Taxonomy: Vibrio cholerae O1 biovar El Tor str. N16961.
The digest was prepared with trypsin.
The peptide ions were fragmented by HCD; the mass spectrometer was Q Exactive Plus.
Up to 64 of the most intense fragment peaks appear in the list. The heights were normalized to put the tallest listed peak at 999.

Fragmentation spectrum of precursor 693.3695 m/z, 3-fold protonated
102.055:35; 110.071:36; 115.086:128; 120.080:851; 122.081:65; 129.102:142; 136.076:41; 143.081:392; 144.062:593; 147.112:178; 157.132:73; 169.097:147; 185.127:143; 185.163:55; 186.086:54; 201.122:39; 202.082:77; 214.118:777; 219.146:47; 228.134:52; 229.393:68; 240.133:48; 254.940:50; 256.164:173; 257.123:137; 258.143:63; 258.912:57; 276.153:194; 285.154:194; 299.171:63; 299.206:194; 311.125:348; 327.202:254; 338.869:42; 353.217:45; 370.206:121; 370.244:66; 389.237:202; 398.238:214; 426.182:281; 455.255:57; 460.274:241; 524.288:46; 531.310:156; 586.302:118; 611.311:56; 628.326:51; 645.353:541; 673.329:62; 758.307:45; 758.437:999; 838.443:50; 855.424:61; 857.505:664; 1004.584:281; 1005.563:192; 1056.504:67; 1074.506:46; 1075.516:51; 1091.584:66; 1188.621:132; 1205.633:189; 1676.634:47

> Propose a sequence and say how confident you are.
AAALAGMSSINSFVLNAAIEK (firm)

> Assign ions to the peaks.
758.437 y7+; 120.080 F immonium; 214.118 b3+; 857.505 y8+; 645.353 y6+; 143.081 b2+; 327.202 b4+; 460.274 y4+; 398.238 b5+; 389.237 y3+; 299.206 a4+; 276.153 y2+; 147.112 y1+; 256.164 internal-AAL; 531.310 y5+; 185.127 internal-AL; 129.102 y1-H2O+; 257.123 internal-NAA; 1188.621 y11-NH3+; 115.086 a2+; 370.206 internal-LNAA; 586.302 b7+; 202.082 internal-NS; 157.132 internal-AL-CO; 1056.504 b12-H2O+; 370.244 a5+; 299.171 internal-LNA; 258.143 y2-H2O+; 673.329 b8+; 455.255 b6+; 186.086 internal-NA; 228.134 internal-IN; 628.326 y6-NH3+; 201.122 internal-SI; 102.055 E immonium

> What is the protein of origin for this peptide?
DUF1778 domain-containing protein (VC_A0319, Q9K2J6), residues 23 to 43.